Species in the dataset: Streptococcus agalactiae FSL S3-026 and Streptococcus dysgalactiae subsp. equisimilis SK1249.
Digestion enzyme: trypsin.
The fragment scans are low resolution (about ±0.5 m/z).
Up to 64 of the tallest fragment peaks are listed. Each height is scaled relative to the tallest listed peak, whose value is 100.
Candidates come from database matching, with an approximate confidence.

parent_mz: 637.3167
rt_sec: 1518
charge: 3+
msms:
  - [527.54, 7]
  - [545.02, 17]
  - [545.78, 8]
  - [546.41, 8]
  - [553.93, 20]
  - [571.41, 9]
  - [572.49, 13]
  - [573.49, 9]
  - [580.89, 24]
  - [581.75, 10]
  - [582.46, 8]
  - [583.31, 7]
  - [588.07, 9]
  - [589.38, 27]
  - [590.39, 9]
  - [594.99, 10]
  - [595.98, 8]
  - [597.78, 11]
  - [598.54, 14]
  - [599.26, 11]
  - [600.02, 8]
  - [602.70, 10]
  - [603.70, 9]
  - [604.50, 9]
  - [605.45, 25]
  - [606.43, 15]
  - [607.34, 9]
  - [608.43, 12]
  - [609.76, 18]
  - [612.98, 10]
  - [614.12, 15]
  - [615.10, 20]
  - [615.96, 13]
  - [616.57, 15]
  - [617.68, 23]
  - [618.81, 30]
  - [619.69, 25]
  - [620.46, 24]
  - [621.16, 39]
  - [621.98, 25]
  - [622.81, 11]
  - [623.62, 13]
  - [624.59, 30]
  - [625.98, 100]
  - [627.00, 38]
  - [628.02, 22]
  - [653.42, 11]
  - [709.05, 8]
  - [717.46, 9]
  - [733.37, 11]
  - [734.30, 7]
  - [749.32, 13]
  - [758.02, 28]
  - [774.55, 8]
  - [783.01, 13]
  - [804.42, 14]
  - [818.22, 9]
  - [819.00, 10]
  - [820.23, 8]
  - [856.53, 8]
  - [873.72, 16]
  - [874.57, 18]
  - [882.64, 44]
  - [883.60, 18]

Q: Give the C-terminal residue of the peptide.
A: K (lysine).

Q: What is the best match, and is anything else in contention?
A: VVNHVNSNNQAQQMAQK
Reliability: 99%

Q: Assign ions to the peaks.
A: 605.45 y5 | 733.37 y6 | 804.42 y7 | 624.59 y11++ | 856.53 y15++ | 553.93 b10++ | 589.38 b11++ | 653.42 b12++ | 717.46 b13++ | 783.01 b14++ | 882.64 b16++

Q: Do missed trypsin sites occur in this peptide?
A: Zero.

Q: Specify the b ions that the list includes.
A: b10, b11, b12, b13, b14 and b16.

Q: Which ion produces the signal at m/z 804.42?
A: The annotation at m/z 804.42 is y7, which stands for the last 7 residues (AQQMAQK), charge 1+.